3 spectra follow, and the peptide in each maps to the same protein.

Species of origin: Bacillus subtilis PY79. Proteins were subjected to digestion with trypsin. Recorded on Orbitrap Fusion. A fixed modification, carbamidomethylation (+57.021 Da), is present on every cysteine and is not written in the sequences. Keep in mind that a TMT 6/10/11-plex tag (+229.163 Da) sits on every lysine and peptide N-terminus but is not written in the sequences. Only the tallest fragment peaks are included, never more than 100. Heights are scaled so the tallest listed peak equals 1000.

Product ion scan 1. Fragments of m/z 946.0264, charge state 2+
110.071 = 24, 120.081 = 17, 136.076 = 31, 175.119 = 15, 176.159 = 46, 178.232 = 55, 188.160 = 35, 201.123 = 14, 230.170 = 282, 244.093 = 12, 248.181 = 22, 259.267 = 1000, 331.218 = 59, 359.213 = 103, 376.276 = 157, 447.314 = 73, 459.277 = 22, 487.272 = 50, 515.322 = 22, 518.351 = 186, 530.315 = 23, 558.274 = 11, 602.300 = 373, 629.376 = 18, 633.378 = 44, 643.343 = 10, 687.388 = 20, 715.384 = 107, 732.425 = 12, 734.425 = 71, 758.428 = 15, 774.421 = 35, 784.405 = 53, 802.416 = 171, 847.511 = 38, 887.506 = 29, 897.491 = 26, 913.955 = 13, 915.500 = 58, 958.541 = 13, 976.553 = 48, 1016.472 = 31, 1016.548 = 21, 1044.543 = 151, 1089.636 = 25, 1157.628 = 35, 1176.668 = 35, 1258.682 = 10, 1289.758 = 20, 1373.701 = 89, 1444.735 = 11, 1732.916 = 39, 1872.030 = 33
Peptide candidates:
- EQDLSIELTDAAK	near certain
Annotated peaks: 376.28 -> y1 | 447.31 -> y2 | 518.35 -> y3 | 633.38 -> y4 | 734.43 -> y5 | 847.51 -> y6 | 976.55 -> y7 | 1089.64 -> y8 | 1176.67 -> y9 | 1289.76 -> y10 | 359.21 -> b1 | 487.27 -> b2 | 602.30 -> b3 | 715.38 -> b4 | 802.42 -> b5 | 915.50 -> b6 | 1044.54 -> b7 | 1157.63 -> b8 | 1258.68 -> b9 | 1373.70 -> b10 | 1444.74 -> b11 | 958.54 -> y7-H2O | 784.41 -> b5-H2O | 897.49 -> b6-H2O | 331.22 -> a1 | 459.28 -> a2 | 687.39 -> a4 | 774.42 -> a5 | 887.51 -> a6 | 1016.55 -> a7 | 201.12 -> LS internal | 244.09 -> QD internal | 230.17 -> tag ion

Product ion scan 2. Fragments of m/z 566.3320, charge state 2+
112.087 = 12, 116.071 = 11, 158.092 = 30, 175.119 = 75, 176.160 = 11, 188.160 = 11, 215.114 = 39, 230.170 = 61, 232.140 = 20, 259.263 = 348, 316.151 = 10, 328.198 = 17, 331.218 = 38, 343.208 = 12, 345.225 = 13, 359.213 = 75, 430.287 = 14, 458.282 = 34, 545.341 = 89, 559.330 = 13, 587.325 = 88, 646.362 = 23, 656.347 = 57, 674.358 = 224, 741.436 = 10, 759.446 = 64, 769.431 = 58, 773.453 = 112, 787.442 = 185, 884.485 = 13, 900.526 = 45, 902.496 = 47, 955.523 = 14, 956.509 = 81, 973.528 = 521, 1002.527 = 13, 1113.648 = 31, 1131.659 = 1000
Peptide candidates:
- EVESLIGR	near certain
Annotated peaks: 175.12 -> y1 | 232.14 -> y2 | 345.23 -> y3 | 545.34 -> y5 | 773.45 -> y7 | 359.21 -> b1 | 458.28 -> b2 | 587.33 -> b3 | 674.36 -> b4 | 787.44 -> b5 | 900.53 -> b6 | 158.09 -> y1-NH3 | 215.11 -> y2-NH3 | 328.20 -> y3-NH3 | 656.35 -> b4-H2O | 769.43 -> b5-H2O | 331.22 -> a1 | 430.29 -> a2 | 559.33 -> a3 | 646.36 -> a4 | 759.45 -> a5 | 1131.66 -> prec | 316.15 -> VES internal | 112.09 -> imm. R-NH3 | 230.17 -> tag ion

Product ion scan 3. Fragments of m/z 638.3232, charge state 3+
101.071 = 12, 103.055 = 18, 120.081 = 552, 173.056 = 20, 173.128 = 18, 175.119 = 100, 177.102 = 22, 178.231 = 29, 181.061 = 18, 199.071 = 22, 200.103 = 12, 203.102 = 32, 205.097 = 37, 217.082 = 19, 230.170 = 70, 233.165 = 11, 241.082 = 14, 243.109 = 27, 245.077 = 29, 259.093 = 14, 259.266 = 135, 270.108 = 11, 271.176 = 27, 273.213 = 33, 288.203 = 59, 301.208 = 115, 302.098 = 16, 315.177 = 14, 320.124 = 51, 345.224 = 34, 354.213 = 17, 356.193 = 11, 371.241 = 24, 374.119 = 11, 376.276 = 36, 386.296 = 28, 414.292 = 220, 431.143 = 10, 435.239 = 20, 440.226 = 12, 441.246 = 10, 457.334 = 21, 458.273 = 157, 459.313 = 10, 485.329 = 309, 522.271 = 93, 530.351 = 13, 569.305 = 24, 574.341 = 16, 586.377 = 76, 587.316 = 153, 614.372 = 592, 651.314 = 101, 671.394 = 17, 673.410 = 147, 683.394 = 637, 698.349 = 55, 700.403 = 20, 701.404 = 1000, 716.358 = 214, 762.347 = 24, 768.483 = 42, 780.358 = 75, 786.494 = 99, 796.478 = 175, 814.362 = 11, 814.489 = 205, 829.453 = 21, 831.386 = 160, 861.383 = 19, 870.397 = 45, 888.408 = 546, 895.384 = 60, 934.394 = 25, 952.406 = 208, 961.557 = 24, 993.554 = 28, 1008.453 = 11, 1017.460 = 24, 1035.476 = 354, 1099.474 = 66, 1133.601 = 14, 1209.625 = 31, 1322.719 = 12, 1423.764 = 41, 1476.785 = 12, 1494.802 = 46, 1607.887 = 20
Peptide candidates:
- ALAESIFGDEESM[Oxidation]IR	near certain
Annotated peaks: 175.12 -> y1 | 288.20 -> y2 | 435.24 -> y3 | 522.27 -> y4 | 651.31 -> y5 | 780.36 -> y6 | 895.38 -> y7 | 952.41 -> y8 | 1099.47 -> y9 | 301.21 -> b1 | 414.29 -> b2 | 485.33 -> b3 | 614.37 -> b4 | 701.40 -> b5 | 814.49 -> b6 | 961.56 -> b7 | 1133.60 -> b9 | 271.18 -> y2-NH3 | 371.24 -> y3-CH4SO | 458.27 -> y4-CH4SO | 587.32 -> y5-CH4SO | 716.36 -> y6-CH4SO | 762.35 -> y6-H2O | 831.39 -> y7-CH4SO | 888.41 -> y8-CH4SO | 934.39 -> y8-H2O | 1035.48 -> y9-CH4SO | 683.39 -> b5-H2O | 796.48 -> b6-H2O | 273.21 -> a1 | 386.30 -> a2 | 457.33 -> a3 | 586.38 -> a4 | 673.41 -> a5 | 786.49 -> a6 | 173.06 -> GD internal | 177.10 -> FG-CO internal | 199.07 -> ES-H2O internal | 205.10 -> FG internal | 217.08 -> ES internal | 241.08 -> EE-H2O internal | 245.08 -> DE internal | 259.09 -> EE internal | 302.10 -> GDE internal | 320.12 -> FGD internal | 374.12 -> DEE internal | 431.14 -> GDEE internal | 120.08 -> imm. F | 230.17 -> tag ion

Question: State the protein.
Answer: Negative regulator of genetic competence ClpC/MecB (clpC, P37571).

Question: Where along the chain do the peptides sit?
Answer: EVESLIGR (63-70), ALAESIFGDEESMIR (557-571), EQDLSIELTDAAK (736-748).

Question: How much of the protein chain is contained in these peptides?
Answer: 4% of the protein: 36 of 810 residues.